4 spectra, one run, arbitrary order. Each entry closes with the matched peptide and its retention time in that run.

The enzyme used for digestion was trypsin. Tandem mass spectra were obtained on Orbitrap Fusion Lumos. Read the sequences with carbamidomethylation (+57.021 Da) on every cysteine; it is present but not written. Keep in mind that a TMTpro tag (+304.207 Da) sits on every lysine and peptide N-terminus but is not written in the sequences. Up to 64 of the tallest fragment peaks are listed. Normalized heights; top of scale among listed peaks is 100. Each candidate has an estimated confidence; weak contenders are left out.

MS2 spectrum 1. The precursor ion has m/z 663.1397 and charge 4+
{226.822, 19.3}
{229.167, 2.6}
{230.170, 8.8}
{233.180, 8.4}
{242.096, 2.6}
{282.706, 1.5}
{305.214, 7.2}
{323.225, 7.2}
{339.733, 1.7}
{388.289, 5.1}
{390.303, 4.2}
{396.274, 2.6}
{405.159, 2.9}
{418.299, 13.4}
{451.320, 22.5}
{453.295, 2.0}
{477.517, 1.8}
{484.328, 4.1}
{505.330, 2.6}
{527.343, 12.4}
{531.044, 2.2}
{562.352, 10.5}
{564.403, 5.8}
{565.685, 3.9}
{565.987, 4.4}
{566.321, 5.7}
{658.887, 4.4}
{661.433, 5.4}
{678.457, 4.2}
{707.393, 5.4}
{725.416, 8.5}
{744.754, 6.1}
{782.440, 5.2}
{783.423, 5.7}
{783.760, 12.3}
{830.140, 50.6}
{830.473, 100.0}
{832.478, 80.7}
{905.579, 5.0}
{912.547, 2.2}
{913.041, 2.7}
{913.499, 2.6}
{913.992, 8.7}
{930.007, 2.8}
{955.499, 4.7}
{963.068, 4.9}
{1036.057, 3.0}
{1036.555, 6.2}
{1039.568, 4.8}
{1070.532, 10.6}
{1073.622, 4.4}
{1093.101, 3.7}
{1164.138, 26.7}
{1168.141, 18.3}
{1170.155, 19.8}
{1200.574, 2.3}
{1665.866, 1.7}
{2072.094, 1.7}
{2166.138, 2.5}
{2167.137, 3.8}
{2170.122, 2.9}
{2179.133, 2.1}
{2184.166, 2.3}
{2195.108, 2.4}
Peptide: LSGYTEDEKLNIAKR (99%)
Identified fragments:
{226.822, 19.3} y3+++
{229.167, 2.6} ?
{230.170, 8.8} ?
{233.180, 8.4} ?
{242.096, 2.6} ?
{282.706, 1.5} ?
{305.214, 7.2} whole tag
{323.225, 7.2} ?
{339.733, 1.7} y3++
{388.289, 5.1} ?
{390.303, 4.2} a1
{396.274, 2.6} y4++
{405.159, 2.9} ?
{418.299, 13.4} b1
{451.320, 22.5} ?
{453.295, 2.0} y5++
{477.517, 1.8} ?
{484.328, 4.1} y7+++
{505.330, 2.6} b2
{527.343, 12.4} y8+++
{531.044, 2.2} ?
{562.352, 10.5} b3
{564.403, 5.8} ?
{565.685, 3.9} y9+++
{565.987, 4.4} ?
{566.321, 5.7} ?
{658.887, 4.4} precursor-NH3++++
{661.433, 5.4} y3-NH3
{678.457, 4.2} y3
{707.393, 5.4} ?
{725.416, 8.5} b4
{744.754, 6.1} y14+++
{782.440, 5.2} ?
{783.423, 5.7} ?
{783.760, 12.3} ?
{830.140, 50.6} ?
{830.473, 100.0} ?
{832.478, 80.7} ?
{905.579, 5.0} y5
{912.547, 2.2} y10++
{913.041, 2.7} y10++ M+1
{913.499, 2.6} ?
{913.992, 8.7} ?
{930.007, 2.8} b11++
{955.499, 4.7} b6
{963.068, 4.9} y11++
{1036.057, 3.0} ?
{1036.555, 6.2} ?
{1039.568, 4.8} ?
{1070.532, 10.6} b7
{1073.622, 4.4} ?
{1093.101, 3.7} ?
{1164.138, 26.7} ?
{1168.141, 18.3} ?
{1170.155, 19.8} ?
{1200.574, 2.3} ?
{1665.866, 1.7} ?
{2072.094, 1.7} ?
{2166.138, 2.5} ?
{2167.137, 3.8} ?
{2170.122, 2.9} ?
{2179.133, 2.1} ?
{2184.166, 2.3} ?
{2195.108, 2.4} ?
Retention time: 61.3 min

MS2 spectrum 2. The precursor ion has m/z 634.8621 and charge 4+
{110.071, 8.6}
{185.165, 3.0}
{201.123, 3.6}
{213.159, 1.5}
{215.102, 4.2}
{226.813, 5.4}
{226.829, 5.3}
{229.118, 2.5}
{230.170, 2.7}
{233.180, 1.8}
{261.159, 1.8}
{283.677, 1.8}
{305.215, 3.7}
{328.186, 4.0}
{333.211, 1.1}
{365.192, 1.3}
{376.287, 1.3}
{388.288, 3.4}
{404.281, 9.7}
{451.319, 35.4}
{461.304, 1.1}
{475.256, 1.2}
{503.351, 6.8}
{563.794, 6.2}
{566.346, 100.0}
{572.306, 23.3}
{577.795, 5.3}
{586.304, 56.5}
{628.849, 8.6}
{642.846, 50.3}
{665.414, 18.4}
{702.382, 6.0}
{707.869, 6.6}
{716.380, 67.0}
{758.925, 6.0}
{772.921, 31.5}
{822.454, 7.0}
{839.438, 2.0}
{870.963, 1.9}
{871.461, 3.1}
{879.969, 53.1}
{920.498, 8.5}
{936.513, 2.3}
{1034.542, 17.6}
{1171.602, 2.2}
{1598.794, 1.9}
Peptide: VVSGGTDNHLFLVDLVDK (99%)
Identified fragments:
{110.071, 8.6} H immonium
{185.165, 3.0} int(LV-CO)
{201.123, 3.6} int(DL-CO)
{213.159, 1.5} int(LV)
{215.102, 4.2} int(VD)
{226.813, 5.4} ?
{226.829, 5.3} ?
{229.118, 2.5} int(DL)
{230.170, 2.7} ?
{233.180, 1.8} ?
{261.159, 1.8} int(LF)
{283.677, 1.8} y2++
{305.215, 3.7} whole tag
{328.186, 4.0} int(LVD)
{333.211, 1.1} y3++
{365.192, 1.3} int(NHL)
{376.287, 1.3} a1
{388.288, 3.4} ?
{404.281, 9.7} b1
{451.319, 35.4} y1
{461.304, 1.1} ?
{475.256, 1.2} int(FLVD)
{503.351, 6.8} b2
{563.794, 6.2} ?
{566.346, 100.0} y2
{572.306, 23.3} ?
{577.795, 5.3} b9-NH3++
{586.304, 56.5} b9++
{628.849, 8.6} ?
{642.846, 50.3} b10++
{665.414, 18.4} y3
{702.382, 6.0} ?
{707.869, 6.6} b11-NH3++
{716.380, 67.0} b11++
{758.925, 6.0} ?
{772.921, 31.5} b12++
{822.454, 7.0} b13++
{839.438, 2.0} ?
{870.963, 1.9} b14-H2O++
{871.461, 3.1} b14-NH3++
{879.969, 53.1} b14++
{920.498, 8.5} b7
{936.513, 2.3} b15++
{1034.542, 17.6} b8
{1171.602, 2.2} b9
{1598.794, 1.9} ?
Retention time: 85.7 min

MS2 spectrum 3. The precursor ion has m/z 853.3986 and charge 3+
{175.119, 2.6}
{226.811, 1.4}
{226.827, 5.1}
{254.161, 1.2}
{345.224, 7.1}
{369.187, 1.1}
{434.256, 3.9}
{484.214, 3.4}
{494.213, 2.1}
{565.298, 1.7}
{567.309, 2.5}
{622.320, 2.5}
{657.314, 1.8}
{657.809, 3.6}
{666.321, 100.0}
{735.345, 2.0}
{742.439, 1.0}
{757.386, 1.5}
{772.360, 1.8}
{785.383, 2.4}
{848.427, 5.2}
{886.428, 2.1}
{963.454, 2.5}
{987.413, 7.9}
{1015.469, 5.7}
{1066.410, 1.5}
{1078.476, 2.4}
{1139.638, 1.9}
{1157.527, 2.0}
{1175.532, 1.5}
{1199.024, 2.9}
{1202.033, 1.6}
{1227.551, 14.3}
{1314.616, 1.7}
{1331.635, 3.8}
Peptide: EMGYTEPDPRDDLSGMDVAR (99%)
Identified fragments:
{175.119, 2.6} y1
{226.811, 1.4} ?
{226.827, 5.1} ?
{254.161, 1.2} int(PR)
{345.224, 7.1} y3
{369.187, 1.1} int(DPR)
{434.256, 3.9} b1
{484.214, 3.4} int(DPRD)
{494.213, 2.1} ?
{565.298, 1.7} b2
{567.309, 2.5} ?
{622.320, 2.5} b3
{657.314, 1.8} y12-H2O++
{657.809, 3.6} y12-NH3++
{666.321, 100.0} y12++
{735.345, 2.0} y7
{742.439, 1.0} ?
{757.386, 1.5} a4
{772.360, 1.8} y14++
{785.383, 2.4} b4
{848.427, 5.2} y8
{886.428, 2.1} b5
{963.454, 2.5} y9
{987.413, 7.9} ?
{1015.469, 5.7} b6
{1066.410, 1.5} ?
{1078.476, 2.4} y10
{1139.638, 1.9} ?
{1157.527, 2.0} ?
{1175.532, 1.5} ?
{1199.024, 2.9} ?
{1202.033, 1.6} ?
{1227.551, 14.3} b8
{1314.616, 1.7} y12-NH3
{1331.635, 3.8} y12
Retention time: 62.6 min

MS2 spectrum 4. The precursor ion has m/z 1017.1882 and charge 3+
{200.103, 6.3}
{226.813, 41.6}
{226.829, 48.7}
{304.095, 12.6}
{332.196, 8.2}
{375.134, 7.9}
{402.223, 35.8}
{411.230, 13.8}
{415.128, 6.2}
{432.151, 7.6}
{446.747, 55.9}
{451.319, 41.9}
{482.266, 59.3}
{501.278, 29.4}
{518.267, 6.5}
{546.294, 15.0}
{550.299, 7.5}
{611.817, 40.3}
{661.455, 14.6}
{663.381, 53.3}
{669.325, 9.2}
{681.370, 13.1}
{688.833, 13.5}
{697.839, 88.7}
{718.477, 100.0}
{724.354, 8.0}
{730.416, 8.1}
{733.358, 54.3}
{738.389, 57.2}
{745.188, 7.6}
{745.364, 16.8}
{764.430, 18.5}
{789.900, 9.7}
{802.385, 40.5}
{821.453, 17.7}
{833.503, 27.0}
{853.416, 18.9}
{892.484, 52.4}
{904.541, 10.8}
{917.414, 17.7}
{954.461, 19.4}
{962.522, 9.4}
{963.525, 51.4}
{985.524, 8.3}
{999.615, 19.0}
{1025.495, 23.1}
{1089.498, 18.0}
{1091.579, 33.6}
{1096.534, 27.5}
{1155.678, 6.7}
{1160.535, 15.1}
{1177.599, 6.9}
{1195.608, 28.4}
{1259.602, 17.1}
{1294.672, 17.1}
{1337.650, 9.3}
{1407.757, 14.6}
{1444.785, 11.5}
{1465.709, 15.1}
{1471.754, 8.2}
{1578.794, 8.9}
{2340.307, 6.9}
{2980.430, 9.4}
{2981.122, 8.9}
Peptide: NMITGAAQMDGAILVVAATDGPM[+15.9949]PQTR (99%)
Identified fragments:
{200.103, 6.3} int(GAA)
{226.813, 41.6} ?
{226.829, 48.7} ?
{304.095, 12.6} int(MDG)
{332.196, 8.2} ?
{375.134, 7.9} int(QMD)
{402.223, 35.8} ?
{411.230, 13.8} ?
{415.128, 6.2} ?
{432.151, 7.6} ?
{446.747, 55.9} ?
{451.319, 41.9} ?
{482.266, 59.3} ?
{501.278, 29.4} y4
{518.267, 6.5} ?
{546.294, 15.0} ?
{550.299, 7.5} b2
{611.817, 40.3} ?
{661.455, 14.6} ?
{663.381, 53.3} b3
{669.325, 9.2} ?
{681.370, 13.1} y6-CH4SO
{688.833, 13.5} ?
{697.839, 88.7} ?
{718.477, 100.0} ?
{724.354, 8.0} ?
{730.416, 8.1} ?
{733.358, 54.3} ?
{738.389, 57.2} y7-CH4SO
{745.188, 7.6} ?
{745.364, 16.8} y6
{764.430, 18.5} b4
{789.900, 9.7} ?
{802.385, 40.5} y7
{821.453, 17.7} b5
{833.503, 27.0} ?
{853.416, 18.9} y8-CH4SO
{892.484, 52.4} b6
{904.541, 10.8} ?
{917.414, 17.7} y8
{954.461, 19.4} y9-CH4SO
{962.522, 9.4} ?
{963.525, 51.4} b7
{985.524, 8.3} ?
{999.615, 19.0} ?
{1025.495, 23.1} y10-CH4SO
{1089.498, 18.0} y10
{1091.579, 33.6} b8
{1096.534, 27.5} y11-CH4SO
{1155.678, 6.7} ?
{1160.535, 15.1} y11
{1177.599, 6.9} ?
{1195.608, 28.4} y12-CH4SO
{1259.602, 17.1} y12
{1294.672, 17.1} y13-CH4SO
{1337.650, 9.3} b10
{1407.757, 14.6} y14-CH4SO
{1444.785, 11.5} ?
{1465.709, 15.1} b12
{1471.754, 8.2} y14
{1578.794, 8.9} b13
{2340.307, 6.9} ?
{2980.430, 9.4} ?
{2981.122, 8.9} ?
Retention time: 86.7 min